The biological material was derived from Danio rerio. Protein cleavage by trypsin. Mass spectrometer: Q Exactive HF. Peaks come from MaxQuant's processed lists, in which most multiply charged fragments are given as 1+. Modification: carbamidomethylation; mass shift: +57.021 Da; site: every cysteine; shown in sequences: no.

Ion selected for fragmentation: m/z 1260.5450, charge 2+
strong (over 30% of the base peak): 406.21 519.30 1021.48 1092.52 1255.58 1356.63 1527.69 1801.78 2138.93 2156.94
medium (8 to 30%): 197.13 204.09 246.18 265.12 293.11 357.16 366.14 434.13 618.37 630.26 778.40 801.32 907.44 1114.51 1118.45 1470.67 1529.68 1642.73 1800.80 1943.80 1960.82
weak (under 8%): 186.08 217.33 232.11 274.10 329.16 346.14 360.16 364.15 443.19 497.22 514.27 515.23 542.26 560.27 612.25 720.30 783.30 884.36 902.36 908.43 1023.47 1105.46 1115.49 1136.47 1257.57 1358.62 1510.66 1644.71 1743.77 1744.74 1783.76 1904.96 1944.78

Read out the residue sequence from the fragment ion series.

Precursor at m/z 1260.5450 and 2+, hence neutral mass 2519.075 Da.

We read the y series from the C-terminus, starting from water plus a proton (19.018):
y2 246.18: +227.16 = a gap (could be K + V, in either order)
y3 406.21: +160.03 = C(+57.02)
y4 519.30: +113.09 = L/I
y5 618.37: +99.07 = V
y6 778.40: +160.03 = C(+57.02)
y7 907.44: +129.04 = E
y8 1021.48: +114.04 = N
y9 1092.52: +71.04 = A
y10 1255.58: +163.06 = Y
y11 1356.63: +101.05 = T
y12 1470.67: +114.04 = N
y13 1527.69: +57.02 = G
y14 1642.73: +115.04 = D
y15 1743.77: +101.04 = T
y16 1800.80: +57.03 = G
y17 1960.82: +160.02 = C(+57.02)
y19 2156.94: +196.12 = a gap (could be P + V, in either order)
Subtract the last y ion from the whole peptide (MH+): 363.14 = an open gap

Series: b; read from: N-terminus; start: a proton (1.007):
b2 293.11: +292.10 = a gap (could be E + Y, in either order)
b3 364.15: +71.04 = A
b5 560.27: +196.12 = a gap (could be P + V, in either order)

Reading, N- to C-terminus: <292.10>A<196.12>CGTDGNTYANECVLC<227.16> (unresolved stretches are given as masses). Mass does not tell L from I, so L stands for either.

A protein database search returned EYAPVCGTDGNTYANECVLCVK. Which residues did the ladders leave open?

292.10 = EY (calculated 292.106)
196.12 = PV (calculated 196.121)
227.16 = VK (calculated 227.163)
The peptide's calculated mass is 2519.077 Da.

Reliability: confident, 99%
Peak identities: 197.13 int. PV | 246.18 y2 | 265.12 a2 | 293.11 b2 | 346.14 b3-H2O | 357.16 int. PVC | 364.15 b3 | 406.21 y3 | 434.13 int. CGTD | 443.19 b4-H2O | 515.23 int. PVCGT | 519.30 y4 | 542.26 b5-H2O | 560.27 b5 | 618.37 y5 | 630.26 int. PVCGTD | 778.40 y6 | 907.44 y7 | 1021.48 y8 | 1092.52 y9 | 1255.58 y10 | 1356.63 y11 | 1470.67 y12 | 1510.66 y13-NH3 | 1527.69 y13 | 1642.73 y14 | 1743.77 y15 | 1783.76 y16-NH3 | 1800.80 y16 | 1943.80 y17-NH3 | 1960.82 y17 | 2138.93 y19-H2O | 2156.94 y19